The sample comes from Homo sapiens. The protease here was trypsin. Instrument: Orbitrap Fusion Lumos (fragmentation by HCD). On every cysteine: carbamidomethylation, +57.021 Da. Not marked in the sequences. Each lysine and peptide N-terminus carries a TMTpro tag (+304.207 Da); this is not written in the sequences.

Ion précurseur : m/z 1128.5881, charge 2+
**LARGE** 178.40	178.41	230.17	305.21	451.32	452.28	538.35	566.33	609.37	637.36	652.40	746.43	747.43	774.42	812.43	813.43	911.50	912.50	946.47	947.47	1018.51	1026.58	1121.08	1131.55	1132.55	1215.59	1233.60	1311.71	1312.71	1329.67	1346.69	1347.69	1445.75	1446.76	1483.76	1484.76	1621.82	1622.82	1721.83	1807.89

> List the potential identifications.
FNAHGDANTIVCNSK
Est. probability: 0.99
Runners-up: -

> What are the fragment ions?
b3 (637.36); b5-H2O (813.43); b4 (774.42); b2 (566.33); y4 (812.43); y2 (538.35); b6 (946.47); y1 (451.32); b1 (452.28); intact tag (305.21); y5 (911.50); y3 (652.40); b8 13C (1132.55); a4 (746.43); a3 (609.37); b8 (1131.55)

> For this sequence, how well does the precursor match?
Since the calculated m/z is 1128.5880, the error works out to +0.1 ppm.